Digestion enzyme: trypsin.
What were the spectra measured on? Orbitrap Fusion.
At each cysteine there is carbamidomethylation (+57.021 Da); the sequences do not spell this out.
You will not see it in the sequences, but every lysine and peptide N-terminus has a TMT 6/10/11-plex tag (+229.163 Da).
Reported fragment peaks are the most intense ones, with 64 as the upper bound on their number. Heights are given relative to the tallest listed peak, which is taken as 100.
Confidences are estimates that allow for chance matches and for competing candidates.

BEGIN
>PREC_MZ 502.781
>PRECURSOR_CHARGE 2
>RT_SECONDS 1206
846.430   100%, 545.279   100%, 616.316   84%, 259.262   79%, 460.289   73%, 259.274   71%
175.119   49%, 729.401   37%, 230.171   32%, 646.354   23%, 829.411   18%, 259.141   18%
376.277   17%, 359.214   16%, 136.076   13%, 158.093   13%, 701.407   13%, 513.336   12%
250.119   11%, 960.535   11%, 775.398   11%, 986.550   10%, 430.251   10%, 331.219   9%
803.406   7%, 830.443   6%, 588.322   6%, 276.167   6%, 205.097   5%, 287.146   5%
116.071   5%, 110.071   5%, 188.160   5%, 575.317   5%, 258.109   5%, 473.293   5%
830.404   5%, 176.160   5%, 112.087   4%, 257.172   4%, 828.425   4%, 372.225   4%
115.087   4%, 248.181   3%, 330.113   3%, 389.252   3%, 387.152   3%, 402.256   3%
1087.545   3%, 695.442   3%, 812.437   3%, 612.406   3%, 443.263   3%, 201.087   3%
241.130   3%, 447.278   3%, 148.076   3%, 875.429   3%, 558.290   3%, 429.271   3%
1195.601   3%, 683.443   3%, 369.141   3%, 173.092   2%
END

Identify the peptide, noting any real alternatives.
1. EADALTR, probability 0.99

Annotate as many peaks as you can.
175.119: y_1
276.167: y_2
389.252: y_3
460.289: y_4
575.317: y_5
646.354: y_6
359.214: b_1
430.251: b_2
545.279: b_3
616.316: b_4
729.401: b_5
830.443: b_6
158.093: y_1-NH3
259.141: y_2-NH3
372.225: y_3-NH3
443.263: y_4-NH3
558.290: y_5-NH3
812.437: b_6-H2O
331.219: a_1
402.256: a_2
588.322: a_4
701.407: a_5
258.109: internal ADA
112.087: R-NH3 immonium
230.171: tag ion

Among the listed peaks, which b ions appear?
b1, b2, b3, b4, b5 and b6.

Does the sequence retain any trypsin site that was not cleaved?
It has none.

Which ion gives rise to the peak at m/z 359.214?
m/z 359.214 is due to b_1, that is, the first residue (E), charge 1+.

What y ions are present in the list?
y1, y2, y3, y4, y5 and y6.